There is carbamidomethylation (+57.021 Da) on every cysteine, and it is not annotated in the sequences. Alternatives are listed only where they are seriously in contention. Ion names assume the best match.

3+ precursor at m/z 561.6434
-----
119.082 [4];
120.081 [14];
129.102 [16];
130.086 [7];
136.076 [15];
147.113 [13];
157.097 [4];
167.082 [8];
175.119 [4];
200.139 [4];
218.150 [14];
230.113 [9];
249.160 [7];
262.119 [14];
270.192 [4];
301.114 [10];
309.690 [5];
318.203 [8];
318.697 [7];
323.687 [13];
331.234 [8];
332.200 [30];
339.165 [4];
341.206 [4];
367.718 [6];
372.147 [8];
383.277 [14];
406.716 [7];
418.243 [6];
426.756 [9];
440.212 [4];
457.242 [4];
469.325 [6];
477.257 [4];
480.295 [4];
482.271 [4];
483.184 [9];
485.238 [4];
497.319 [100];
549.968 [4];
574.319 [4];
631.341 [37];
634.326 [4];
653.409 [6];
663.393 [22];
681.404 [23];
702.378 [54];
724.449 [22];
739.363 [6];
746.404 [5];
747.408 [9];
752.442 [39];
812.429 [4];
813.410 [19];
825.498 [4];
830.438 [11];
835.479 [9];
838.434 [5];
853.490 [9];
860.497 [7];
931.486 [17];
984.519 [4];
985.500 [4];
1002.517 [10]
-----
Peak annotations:
b4	497.32
y7	702.38
b7	752.44
y6	631.34
b6-H2O^2	332.20
b6	681.40
b6-H2O	663.39
a7	724.45
y8-NH3	813.41
y9	931.49
y1-H2O	129.10
y2	218.15
b3	383.28
y1	147.11
y8	830.44
internal GNE	301.11
y10	1002.52
internal TQ	230.11
b8	853.49
b8-H2O	835.48
y3	331.23
y1-NH3	130.09
y8-H2O^2	406.72
b4^2	249.16
a6	653.41
b8-H2O^2	418.24
b7-H2O^2	367.72
a4	469.33
y5	574.32
b2	270.19
y10-NH3	985.50
internal PSATQ	485.24
a8	825.50
b9-H2O^2	482.27
y9-H2O^2	457.24
y8-H2O	812.43
b4-NH3	480.30
b6^2	341.21
y2-H2O	200.14
y10-H2O	984.52
Candidate: RILNPSATQAGNEIAK (almost certain)
PTMs: none
Source protein: Putative polysaccharide biosynthesis protein (PBR_2420, D8DUM1)

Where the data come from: Sample organism: Segatella baroniae B14. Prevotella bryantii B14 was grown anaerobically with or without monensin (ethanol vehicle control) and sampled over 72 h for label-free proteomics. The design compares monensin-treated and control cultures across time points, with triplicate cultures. The sample: strain: B14; material: cells; medium: M2-B. The enzyme used for digestion was trypsin. The measurements used Q Exactive HF as the mass spectrometer and HCD for fragmentation.